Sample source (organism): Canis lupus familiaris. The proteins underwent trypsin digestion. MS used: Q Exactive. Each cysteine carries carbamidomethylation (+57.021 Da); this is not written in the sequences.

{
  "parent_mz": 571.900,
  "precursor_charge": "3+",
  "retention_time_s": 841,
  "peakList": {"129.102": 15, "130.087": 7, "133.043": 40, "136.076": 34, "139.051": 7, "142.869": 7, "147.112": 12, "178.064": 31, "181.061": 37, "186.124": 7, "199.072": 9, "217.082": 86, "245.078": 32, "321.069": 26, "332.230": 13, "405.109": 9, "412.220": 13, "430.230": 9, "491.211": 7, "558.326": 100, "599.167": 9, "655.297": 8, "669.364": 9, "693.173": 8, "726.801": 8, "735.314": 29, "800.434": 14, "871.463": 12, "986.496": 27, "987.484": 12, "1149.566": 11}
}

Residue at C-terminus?
K, that is, lysine.

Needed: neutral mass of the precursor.
Multiplying (m/z − 1.00728) by 3 gives a neutral mass of 1712.678 Da.

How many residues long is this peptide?
Number of residues: 14.

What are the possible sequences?
DECCYDANQPEGKK - very strong

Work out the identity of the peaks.
147.112 y1; 332.230 y3; 558.326 y5; 800.434 y7; 871.463 y8; 986.496 y9; 1149.566 y10; 655.297 y11++; 735.314 y12++; 245.078 b2; 405.109 b3; 129.102 y1-H2O; 130.087 y1-NH3; 669.364 y6-NH3; 726.801 y12-NH3++; 217.082 a2; 186.124 int. GK; 321.069 int. CC; 412.220 int. PEGK; 133.043 imm. C(cam); 136.076 imm. Y

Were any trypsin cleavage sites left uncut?
Cleavage did not occur after K13; the total is 1.

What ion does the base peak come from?
You are looking at y5 at m/z 558.326, which corresponds to the last 5 residues (PEGKK), charge 1+.